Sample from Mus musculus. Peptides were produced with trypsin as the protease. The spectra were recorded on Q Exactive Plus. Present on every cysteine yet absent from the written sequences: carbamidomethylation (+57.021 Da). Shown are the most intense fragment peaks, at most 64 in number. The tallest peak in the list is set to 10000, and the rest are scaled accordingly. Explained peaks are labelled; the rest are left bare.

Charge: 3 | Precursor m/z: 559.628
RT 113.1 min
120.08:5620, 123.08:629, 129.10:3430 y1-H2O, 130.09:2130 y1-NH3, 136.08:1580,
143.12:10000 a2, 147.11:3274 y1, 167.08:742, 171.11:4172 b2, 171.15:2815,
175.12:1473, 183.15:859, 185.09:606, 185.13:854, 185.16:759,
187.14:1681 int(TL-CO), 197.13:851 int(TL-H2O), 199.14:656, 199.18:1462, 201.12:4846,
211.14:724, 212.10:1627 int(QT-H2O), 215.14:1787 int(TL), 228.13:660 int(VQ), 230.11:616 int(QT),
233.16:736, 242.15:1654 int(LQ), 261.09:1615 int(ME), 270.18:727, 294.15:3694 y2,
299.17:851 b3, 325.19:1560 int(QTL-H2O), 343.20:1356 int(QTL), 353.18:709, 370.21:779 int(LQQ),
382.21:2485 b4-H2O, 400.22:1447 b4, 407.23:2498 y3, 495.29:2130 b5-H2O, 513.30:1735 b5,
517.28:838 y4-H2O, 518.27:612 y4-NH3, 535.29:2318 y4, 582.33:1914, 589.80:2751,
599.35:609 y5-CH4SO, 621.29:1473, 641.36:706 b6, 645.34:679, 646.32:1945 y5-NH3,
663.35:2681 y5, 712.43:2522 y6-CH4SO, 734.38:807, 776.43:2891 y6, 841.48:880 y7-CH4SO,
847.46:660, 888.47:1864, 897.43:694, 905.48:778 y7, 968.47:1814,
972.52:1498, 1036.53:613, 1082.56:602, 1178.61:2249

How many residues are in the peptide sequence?
Peptide length = 14 residues.

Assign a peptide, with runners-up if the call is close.
AVQTLQMELQQIM[+15.9949]K
Reliability: high, 99%